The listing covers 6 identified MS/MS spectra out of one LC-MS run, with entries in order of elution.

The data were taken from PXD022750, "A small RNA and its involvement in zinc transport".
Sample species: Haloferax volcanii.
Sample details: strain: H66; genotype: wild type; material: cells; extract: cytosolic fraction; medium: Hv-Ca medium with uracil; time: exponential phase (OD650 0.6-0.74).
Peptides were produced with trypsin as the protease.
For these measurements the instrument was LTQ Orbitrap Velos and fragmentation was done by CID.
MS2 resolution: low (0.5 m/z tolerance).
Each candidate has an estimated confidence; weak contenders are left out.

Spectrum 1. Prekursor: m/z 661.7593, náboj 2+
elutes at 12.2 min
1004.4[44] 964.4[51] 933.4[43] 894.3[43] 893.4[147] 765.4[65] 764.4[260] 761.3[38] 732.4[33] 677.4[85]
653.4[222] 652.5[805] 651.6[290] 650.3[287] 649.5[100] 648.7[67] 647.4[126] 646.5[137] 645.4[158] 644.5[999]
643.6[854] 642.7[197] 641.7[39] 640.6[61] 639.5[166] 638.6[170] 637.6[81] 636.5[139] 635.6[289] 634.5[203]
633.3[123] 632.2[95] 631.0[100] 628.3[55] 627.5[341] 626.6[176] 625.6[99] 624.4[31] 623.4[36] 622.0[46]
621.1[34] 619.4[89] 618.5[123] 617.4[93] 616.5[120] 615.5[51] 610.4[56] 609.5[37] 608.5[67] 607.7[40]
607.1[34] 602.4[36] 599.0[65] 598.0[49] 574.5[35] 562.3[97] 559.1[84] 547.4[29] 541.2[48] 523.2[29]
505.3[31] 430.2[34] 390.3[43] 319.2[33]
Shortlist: {"GADDAESDGDASGR": "secure"}
Explained peaks:
  652.5 parent-H2O++
  764.4 y8
  893.4 y9
  633.3 y13++
  562.3 y6
  677.4 y7
  559.1 b6
  765.4 y8 13C
  964.4 y10
  598.0 y12++
  541.2 b6-H2O
  1004.4 b11
  894.3 y9 13C
  390.3 y4
  933.4 b10
  761.3 b8
  430.2 b5
  319.2 y3
  505.3 y5

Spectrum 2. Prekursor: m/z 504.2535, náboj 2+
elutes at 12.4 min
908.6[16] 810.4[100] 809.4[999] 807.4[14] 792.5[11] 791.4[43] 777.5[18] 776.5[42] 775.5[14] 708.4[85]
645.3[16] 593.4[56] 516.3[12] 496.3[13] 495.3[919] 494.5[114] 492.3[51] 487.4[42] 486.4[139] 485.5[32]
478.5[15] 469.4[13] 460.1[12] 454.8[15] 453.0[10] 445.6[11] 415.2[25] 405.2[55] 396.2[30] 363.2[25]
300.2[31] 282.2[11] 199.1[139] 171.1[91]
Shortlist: {"VVTDTETSR": "secure"}
Explained peaks:
  809.4 y7
  495.3 parent-H2O++
  199.1 b2
  810.4 y7 13C
  171.1 a2
  708.4 y6
  593.4 y5
  405.2 y7++
  492.3 y4
  791.4 y7-H2O
  300.2 b3
  396.2 y7-H2O++
  363.2 y3
  415.2 b4
  645.3 b6
  516.3 b5

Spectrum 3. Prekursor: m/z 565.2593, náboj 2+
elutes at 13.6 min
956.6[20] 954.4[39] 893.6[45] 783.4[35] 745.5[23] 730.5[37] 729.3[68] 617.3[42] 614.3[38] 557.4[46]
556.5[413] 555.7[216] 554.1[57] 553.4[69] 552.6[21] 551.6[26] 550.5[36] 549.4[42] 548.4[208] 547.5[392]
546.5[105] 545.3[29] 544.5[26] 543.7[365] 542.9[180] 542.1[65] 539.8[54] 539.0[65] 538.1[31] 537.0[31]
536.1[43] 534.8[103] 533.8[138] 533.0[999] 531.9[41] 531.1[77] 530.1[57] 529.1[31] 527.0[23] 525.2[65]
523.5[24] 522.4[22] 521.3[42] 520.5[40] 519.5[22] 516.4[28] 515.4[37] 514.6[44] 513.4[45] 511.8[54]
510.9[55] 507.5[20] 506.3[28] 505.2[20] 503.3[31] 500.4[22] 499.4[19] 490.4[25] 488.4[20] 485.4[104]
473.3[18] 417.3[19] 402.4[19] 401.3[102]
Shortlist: {"TPDAQTDPER": "probable"}
Explained peaks:
  556.5 parent-H2O++
  401.3 y3
  729.3 b7
  513.4 b5
  617.3 y5
  614.3 b6
  730.5 b7 13C
  745.5 y6
  402.4 y3 13C

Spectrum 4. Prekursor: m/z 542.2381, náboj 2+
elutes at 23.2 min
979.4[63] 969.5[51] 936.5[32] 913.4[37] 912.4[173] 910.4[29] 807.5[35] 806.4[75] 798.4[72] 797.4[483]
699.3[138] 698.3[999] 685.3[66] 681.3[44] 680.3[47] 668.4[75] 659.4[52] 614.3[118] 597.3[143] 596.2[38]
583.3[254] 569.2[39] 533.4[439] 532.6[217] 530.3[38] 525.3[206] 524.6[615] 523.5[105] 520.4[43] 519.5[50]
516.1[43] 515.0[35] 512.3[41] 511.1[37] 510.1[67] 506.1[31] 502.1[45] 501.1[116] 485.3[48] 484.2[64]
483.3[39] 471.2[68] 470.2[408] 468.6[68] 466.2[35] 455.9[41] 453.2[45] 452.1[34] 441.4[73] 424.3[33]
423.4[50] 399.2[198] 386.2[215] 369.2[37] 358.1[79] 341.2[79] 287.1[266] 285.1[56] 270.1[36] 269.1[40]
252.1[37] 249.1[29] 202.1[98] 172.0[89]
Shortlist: {"NGDVDLANHE": "secure"}
Explained peaks:
  698.3 y6
  797.4 y7
  533.4 parent-H2O++
  470.2 y4
  287.1 b3
  583.3 y5
  386.2 b4
  399.2 y3
  912.4 y8
  597.3 b6-NH3
  699.3 y6 13C
  614.3 b6
  501.1 b5
  172.0 b2
  358.1 a4
  668.4 b7-NH3
  798.4 y7 13C
  471.2 y4 13C
  685.3 b7
  484.2 b5-NH3
  285.1 y2
  969.5 y9
  680.3 y6-H2O
  453.2 y4-NH3
  502.1 b5 13C
  269.1 b3-H2O
  483.3 b5-H2O
  596.2 b6-H2O
  369.2 b4-NH3
  913.4 y8 13C
  452.1 y4-H2O
  936.5 b9

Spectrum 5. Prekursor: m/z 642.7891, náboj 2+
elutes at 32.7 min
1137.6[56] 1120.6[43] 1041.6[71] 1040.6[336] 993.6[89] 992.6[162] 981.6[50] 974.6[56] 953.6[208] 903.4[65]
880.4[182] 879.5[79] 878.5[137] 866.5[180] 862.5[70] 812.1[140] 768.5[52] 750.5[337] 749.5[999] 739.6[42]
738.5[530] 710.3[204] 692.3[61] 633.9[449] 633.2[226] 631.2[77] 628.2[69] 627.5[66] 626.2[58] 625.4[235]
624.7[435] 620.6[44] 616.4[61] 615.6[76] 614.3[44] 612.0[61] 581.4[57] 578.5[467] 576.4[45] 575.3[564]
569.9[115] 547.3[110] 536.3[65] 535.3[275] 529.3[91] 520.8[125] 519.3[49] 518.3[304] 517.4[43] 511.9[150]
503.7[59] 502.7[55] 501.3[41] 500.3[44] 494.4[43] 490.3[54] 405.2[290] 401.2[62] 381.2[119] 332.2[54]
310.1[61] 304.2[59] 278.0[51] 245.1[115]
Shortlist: {"DESSQYGLTER": "secure"}
Explained peaks:
  575.3 y5
  738.5 y6
  633.9 parent-H2O++
  1040.6 y9
  518.3 y4
  405.2 y3
  953.6 y8
  710.3 b6
  880.4 b8
  866.5 y7
  511.9 y9-H2O++
  520.8 y9++
  245.1 b2
  547.3 b5
  529.3 b5-H2O
  1041.6 y9 13C
  862.5 b8-H2O
  401.2 b4-H2O
  692.3 b6-H2O
  332.2 b3
  981.6 b9
  576.4 y5 13C
  500.3 y4-H2O
  739.6 y6 13C

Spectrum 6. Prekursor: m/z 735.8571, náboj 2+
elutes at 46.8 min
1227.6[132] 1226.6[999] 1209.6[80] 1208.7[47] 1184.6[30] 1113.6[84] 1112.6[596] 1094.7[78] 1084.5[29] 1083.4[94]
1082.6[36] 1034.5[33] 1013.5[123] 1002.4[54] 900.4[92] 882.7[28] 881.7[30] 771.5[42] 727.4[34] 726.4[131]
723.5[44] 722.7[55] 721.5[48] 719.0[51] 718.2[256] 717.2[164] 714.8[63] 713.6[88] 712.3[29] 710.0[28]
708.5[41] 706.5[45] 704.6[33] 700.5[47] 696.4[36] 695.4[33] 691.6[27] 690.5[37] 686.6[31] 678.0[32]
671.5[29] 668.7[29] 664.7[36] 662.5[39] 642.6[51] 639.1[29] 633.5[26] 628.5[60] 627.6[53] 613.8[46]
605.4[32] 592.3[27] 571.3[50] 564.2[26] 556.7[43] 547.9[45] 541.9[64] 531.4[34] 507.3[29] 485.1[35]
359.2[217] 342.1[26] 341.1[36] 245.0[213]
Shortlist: {"EAVRDAEELVNPE": "secure"}
Explained peaks:
  1226.6 b11
  1112.6 b10
  359.2 y3
  245.0 y2
  1227.6 b11 13C
  1013.5 b9
  900.4 y8 or b8
  1113.6 b10 13C
  1209.6 b11-NH3
  1094.7 b10-H2O
  700.5 y6
  1208.7 b11-H2O
  771.5 b7
  341.1 y3-H2O